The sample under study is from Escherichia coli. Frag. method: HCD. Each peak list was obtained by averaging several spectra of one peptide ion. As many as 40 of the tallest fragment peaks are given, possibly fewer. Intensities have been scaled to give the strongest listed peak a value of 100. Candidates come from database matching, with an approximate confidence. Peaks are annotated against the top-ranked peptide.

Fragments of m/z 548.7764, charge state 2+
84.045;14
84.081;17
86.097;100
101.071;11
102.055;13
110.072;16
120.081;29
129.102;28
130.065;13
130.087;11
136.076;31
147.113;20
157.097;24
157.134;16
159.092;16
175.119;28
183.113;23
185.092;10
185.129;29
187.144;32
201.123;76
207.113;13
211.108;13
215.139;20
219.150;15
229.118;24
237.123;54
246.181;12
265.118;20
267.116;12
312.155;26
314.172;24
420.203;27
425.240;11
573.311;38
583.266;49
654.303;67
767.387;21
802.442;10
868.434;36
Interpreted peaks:
y1+ +R: 175.119
y4+ +GGM: 420.203
y5+ +Y: 583.266
y6+ +A: 654.303
y7+ +L: 767.387
y8+ +T: 868.434
b2+ +EV: 229.118
b2-H2O+: 211.108
b3-H2O+: 312.155
b4-H2O+: 425.240
a1+: 102.055
a2+: 201.123
int. LA-CO: 157.134
int. LA: 185.129
int. TL-CO: 187.144
int. TL: 215.139
immonium E-H2O: 84.045
immonium L/I: 86.097
immonium Y: 136.076
Peptide call: EVTLAYGGMR - 0.99
Matched intensity: 60%; Bond coverage: 6 of 9; Organism: Escherichia coli